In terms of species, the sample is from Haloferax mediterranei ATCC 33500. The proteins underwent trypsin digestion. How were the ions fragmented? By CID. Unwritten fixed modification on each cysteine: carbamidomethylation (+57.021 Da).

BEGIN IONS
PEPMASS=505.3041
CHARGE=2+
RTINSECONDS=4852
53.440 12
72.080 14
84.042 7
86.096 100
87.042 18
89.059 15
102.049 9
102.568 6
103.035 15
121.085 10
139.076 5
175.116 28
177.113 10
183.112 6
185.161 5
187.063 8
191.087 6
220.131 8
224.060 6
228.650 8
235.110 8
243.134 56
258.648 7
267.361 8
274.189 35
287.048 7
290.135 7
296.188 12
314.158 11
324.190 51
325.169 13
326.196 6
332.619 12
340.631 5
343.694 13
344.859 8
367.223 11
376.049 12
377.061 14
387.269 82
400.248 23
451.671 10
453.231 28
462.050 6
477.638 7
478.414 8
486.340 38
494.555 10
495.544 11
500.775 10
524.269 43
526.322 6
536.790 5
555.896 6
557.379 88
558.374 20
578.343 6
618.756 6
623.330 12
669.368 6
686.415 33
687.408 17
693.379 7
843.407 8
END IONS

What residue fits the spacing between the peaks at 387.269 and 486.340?
The gap is 99.071, which matches valine (V), residue mass 99.068.

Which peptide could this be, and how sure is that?
[-17.0265]-QVLEAVIVR (confidence 0.99)

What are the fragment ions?
immonium V	72.08
a1	84.04
immonium L/I	86.10
y1	175.12
a2	183.11
internal LE	243.13
y2	274.19
b3	324.19
y3	387.27
y7²⁺	400.25
b4	453.23
y4	486.34
b5	524.27
y5	557.38
b6	623.33
y6	686.42